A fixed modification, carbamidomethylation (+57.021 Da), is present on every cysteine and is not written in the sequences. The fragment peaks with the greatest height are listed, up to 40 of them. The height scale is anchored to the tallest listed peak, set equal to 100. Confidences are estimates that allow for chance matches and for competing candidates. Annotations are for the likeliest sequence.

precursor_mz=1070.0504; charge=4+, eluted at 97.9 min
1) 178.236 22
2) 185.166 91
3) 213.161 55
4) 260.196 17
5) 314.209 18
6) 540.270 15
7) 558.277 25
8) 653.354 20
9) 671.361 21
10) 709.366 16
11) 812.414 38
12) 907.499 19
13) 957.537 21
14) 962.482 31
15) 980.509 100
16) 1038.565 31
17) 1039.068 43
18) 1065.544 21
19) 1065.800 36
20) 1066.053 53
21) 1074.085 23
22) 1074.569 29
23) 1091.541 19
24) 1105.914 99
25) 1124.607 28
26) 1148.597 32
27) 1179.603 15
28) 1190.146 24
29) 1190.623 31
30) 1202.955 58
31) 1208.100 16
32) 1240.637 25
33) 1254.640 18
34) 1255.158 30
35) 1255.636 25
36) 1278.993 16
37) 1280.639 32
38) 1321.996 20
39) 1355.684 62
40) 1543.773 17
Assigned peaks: 260.20 y2+ +LK | 812.41 y7+ | 980.51 y9+ +PA | 1179.60 y11+ +AQ | 1280.64 y12+ +T | 907.50 y17++ | 1038.57 y19++ +YV | 1074.09 y20++ +A | 1124.61 y21++ +T | 1190.15 y22++ +M | 1254.64 y23++ +E | 1105.91 y31+++ | 1148.60 y32+++ +Q | 1202.96 y33+++ +Y | 1240.64 y34+++ +I | 1278.99 y35+++ +D | 1322.00 y36+++ +E | 1355.68 y37+++ +T | 213.16 b2+ +VL | 314.21 b3+ +T | 558.28 b5+ +ED | 671.36 b6+ +I | 962.48 b8+ +YQ | 1091.54 y10-NH3+ | 540.27 b5-H2O+ | 653.35 b6-H2O+ | 185.17 a2+ | 1065.54 prec-H2O++++ | 1065.80 prec-NH3++++ | 1039.07 y19++ iso1 | 1066.05 prec-NH3++++ iso1
Best hit: VLTEDIYQPRAPSAEVEMTAYVILAHVTAQPAPNPEDLK
Certainty: 90%
Alternative assignments: none
Mods: none | Chemical formula: C191H302N48O61S | Calculated monoisotopic mass: 4276.1726 Da | Precursor error: -0.0 ppm | Bonds covered: 18 of 38 | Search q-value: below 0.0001 | Precursor neutral mass: 4276.172 Da

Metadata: The protease here was trypsin. Spectra from Orbitrap Fusion Lumos, fragmentation method HCD.